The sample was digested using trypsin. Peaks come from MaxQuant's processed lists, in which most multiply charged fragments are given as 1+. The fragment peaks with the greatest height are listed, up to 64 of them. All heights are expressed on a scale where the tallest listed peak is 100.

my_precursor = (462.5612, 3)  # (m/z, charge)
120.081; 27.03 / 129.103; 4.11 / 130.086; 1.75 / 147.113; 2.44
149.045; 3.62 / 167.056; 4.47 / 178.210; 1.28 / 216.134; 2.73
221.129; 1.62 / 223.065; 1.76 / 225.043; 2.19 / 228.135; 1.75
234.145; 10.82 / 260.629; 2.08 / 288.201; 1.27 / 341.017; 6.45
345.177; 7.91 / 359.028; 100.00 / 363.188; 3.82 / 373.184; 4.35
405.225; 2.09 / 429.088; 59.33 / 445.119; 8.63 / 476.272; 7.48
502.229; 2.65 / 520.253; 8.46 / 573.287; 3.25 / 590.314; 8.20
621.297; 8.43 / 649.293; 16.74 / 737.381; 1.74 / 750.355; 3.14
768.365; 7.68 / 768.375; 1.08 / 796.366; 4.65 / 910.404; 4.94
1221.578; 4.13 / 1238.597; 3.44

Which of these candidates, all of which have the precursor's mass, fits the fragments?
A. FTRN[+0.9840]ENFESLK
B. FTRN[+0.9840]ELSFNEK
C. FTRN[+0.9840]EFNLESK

C, which is FTRN[+0.9840]EFNLESK.

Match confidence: confident
Peak labels: 147.11 -> y1; 234.15 -> y2; 363.19 -> y3; 476.27 -> y4; 590.31 -> y5; 737.38 -> y6; 1238.60 -> y10; 405.23 -> b3; 520.25 -> b4; 260.63 -> b4 2+; 649.29 -> b5; 796.37 -> b6; 910.40 -> b7; 129.10 -> y1-H2O; 130.09 -> y1-NH3; 216.13 -> y2-H2O; 345.18 -> y3-H2O; 573.29 -> y5-NH3; 221.13 -> a2; 621.30 -> a5; 768.37 -> a6; 373.18 -> int(TRN[+0.9840]); 502.23 -> int(TRN[+0.9840]E); 120.08 -> immonium F